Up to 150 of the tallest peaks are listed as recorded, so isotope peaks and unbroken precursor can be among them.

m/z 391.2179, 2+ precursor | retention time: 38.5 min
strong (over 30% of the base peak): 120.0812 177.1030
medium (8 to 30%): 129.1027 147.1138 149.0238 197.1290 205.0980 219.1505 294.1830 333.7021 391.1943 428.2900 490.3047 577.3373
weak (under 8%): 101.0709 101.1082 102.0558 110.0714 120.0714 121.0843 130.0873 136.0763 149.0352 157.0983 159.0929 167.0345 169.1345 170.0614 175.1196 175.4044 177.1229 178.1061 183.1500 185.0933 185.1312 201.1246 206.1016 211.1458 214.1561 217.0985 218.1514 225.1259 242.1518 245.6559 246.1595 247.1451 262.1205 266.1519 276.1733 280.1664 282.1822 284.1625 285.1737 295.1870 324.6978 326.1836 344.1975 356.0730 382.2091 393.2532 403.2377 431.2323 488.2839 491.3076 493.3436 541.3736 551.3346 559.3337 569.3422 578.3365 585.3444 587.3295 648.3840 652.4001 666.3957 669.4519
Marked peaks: y(1) +K (147.1138); y(2) +F (294.1830); y(3) +V (393.2532); y(4) +P (490.3047); y(4)²⁺ (245.6559); y(5) +S (577.3373); b(2) +GF (205.0980); y(1)-H2O (129.1027); y(1)-NH3 (130.0873); y(2)-H2O (276.1733); y(5)-H2O²⁺ (280.1664); a(2) (177.1030); precursor-H2O²⁺ (382.2091); SP-CO internal (157.0983); PV-CO internal (169.1345); SP internal (185.0933); PV internal (197.1290); VF-CO internal (219.1505); VF internal (247.1451); SPV-H2O internal (266.1519); SPV internal (284.1625); PVF internal (344.1975); FSPV internal (431.2323); immonium K (101.1082); immonium F (120.0812); immonium F+i (121.0843); a(2)+i (178.1061); b(2)+i (206.1016); y(4)²⁺+i (246.1595); y(2)+i (295.1870); y(4)+i (491.3076); y(5)+i (578.3365)
Ranking: {"GFSPVFK": 0.98}
Modifications: none | Protein: Ketol-acid reductoisomerase, mitochondrial (ILV5, P06168) | Protein's organism: Saccharomyces cerevisiae | Cleavage: one end was not made by the enzyme

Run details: The sample comes from Saccharomyces cerevisiae. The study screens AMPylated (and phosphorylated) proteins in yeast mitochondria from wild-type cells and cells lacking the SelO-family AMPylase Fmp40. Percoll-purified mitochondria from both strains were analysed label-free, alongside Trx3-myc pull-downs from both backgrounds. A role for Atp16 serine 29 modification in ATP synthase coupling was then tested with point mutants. Experimental condition: material: mitochondria; genotype: fmp40 deletion; method: Orbitrap Exploris 480, DDA positive mode. Protein cleavage by trypsin. Method used for fragmentation: HCD.